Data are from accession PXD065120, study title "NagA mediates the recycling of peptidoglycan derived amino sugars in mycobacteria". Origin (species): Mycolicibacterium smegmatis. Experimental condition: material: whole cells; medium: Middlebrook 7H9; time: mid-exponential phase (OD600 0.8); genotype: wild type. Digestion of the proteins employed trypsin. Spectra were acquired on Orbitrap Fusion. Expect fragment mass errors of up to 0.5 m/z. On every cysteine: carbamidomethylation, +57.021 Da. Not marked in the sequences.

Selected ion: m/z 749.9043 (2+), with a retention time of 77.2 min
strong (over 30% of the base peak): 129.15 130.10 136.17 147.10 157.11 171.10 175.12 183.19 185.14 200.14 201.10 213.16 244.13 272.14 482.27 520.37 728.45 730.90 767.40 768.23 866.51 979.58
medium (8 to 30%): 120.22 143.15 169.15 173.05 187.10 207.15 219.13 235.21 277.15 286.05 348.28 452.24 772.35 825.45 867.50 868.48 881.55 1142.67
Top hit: ALGDYLVNGNPLPR, 0.99
Calculated monoisotopic mass: 1497.7940 Da
Order not fixed by the main ion series: A1-L2, G3-D4, N8-N10, P11-L12
Fragment annotation: 136.17 -> immonium Y, 157.11 -> a2, 175.12 -> y1, 185.14 -> b2, 272.14 -> y2, 482.27 -> y4, 520.37 -> b5, 767.40 -> y7, 768.23 -> y7 M+1, 866.51 -> y8, 867.50 -> y8 M+1, 979.58 -> y9, 1142.67 -> y10